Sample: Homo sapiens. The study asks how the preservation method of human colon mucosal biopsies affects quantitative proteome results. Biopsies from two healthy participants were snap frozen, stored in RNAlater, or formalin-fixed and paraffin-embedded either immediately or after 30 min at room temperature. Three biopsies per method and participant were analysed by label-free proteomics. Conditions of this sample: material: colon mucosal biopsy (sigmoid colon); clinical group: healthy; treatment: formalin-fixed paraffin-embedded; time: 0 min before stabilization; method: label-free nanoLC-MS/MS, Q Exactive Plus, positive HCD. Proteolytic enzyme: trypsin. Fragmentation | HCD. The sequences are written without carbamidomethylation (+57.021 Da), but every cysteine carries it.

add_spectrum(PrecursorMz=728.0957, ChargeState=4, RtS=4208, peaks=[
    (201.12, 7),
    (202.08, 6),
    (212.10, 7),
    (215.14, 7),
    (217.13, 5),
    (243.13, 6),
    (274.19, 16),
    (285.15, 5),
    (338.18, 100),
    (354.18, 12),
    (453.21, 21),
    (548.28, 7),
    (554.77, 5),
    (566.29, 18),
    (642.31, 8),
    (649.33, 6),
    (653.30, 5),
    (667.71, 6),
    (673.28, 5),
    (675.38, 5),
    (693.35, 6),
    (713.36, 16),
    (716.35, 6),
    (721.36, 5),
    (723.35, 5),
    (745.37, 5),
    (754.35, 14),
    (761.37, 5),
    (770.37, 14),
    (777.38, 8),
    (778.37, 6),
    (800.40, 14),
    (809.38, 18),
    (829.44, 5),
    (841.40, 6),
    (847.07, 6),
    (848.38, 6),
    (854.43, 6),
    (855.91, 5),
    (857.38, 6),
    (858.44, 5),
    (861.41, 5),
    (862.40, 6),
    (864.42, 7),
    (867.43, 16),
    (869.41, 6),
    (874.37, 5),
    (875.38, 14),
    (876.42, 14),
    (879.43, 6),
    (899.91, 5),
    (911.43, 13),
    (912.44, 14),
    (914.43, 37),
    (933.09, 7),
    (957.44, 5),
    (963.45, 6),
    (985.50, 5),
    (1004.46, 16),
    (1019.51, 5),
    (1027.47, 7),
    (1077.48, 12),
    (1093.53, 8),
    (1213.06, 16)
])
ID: LGNSIGTLTAHDRDEENTANSFLN[Deamidated]YR [strong, 90%]
PTMs: deamidation on N24
Share of listed intensity explained: 44%
Cleavages seen: 11 of 25
From protein: Cadherin-17 (CDH17, Q12864)
Location: 355-380
Residues whose order the peaks leave open: L1-N3, S4-I5, G6-L8, T9-N17, Y25-R26
Labelled peaks: 338.18 y_2; 914.43 y_7; 453.21 y_3; 566.29 y_4; 1213.06 y_21^2; 713.36 y_5; 912.44 b_17^2; 800.40 y_6; 354.18 b_4-H2O; 1077.48 y_18^2; 642.31 b_18^3; 215.14 internal-TL; 201.12 internal-SI; 202.08 internal-NS; 285.15 b_3